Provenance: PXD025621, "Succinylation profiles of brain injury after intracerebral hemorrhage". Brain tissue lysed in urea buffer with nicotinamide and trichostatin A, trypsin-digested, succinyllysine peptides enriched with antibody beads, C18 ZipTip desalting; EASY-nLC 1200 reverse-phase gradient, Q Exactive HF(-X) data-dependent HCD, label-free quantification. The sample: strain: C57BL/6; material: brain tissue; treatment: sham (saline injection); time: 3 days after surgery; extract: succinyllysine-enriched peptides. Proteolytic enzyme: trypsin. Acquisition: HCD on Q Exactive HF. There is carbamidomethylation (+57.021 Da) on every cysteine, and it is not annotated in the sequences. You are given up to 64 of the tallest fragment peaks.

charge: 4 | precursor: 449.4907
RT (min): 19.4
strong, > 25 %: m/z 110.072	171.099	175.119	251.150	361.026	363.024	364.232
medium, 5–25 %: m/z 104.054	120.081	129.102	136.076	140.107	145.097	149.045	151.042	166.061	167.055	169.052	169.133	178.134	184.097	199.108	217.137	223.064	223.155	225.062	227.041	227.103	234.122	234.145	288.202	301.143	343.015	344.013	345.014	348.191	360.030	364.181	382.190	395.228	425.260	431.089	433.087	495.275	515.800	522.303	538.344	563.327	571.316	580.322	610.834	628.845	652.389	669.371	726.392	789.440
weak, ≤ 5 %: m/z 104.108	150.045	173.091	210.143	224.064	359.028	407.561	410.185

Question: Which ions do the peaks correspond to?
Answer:
- y1 +R, 175.119
- y2 +L, 288.202
- y3 +H, 425.260
- y4 +L, 538.344
- y5 +N, 652.389
- y6 +H, 789.440
- y6(2+), 395.228
- b2 +LH, 251.150
- b3 +L, 364.232
- b4 +M, 495.275
- a2, 223.155
- int HLM, 382.190
- imm M, 104.054
- imm H, 110.072

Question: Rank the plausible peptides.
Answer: LHLMPEGK[Succinyl]HNLHLR
Certainty: 99%
Close rivals: none